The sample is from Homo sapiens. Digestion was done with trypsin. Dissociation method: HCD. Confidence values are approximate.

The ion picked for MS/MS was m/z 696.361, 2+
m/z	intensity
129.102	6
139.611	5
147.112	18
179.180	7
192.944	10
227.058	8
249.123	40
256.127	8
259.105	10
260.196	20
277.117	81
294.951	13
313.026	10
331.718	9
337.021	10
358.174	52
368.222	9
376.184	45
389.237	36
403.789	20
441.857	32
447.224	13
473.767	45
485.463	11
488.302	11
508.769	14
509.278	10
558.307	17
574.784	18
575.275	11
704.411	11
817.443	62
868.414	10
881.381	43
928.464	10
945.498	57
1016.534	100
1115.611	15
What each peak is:
  129.102 y(1)-H2O
  147.112 y(1)
  249.123 a(2)
  259.105 b(2)-H2O
  260.196 y(2)
  277.117 b(2)
  358.174 b(3)-H2O
  376.184 b(3)
  389.237 y(3)
  447.224 b(4)
  488.302 y(4)
  508.769 y(9) 2+
  558.307 y(10) 2+
  575.275 b(5)
  817.443 y(7)
  928.464 y(8)-NH3
  945.498 y(8)
  1016.534 y(9)
  1115.611 y(10)
Suggested sequence: EFVAQNNTVQ[Deamidated]IK 0.95
Mods: deamidation on Q10; Calculated mass: 1390.7092 Da; Backbone bonds with an ion: 8 of 11; From protein: Protein VAC14 homolog (VAC14, Q08AM6); Residues: 39-50; Species: Homo sapiens; Measured neutral mass: 1390.707 Da; Stretches of unproven order: E1-F2, N6-T8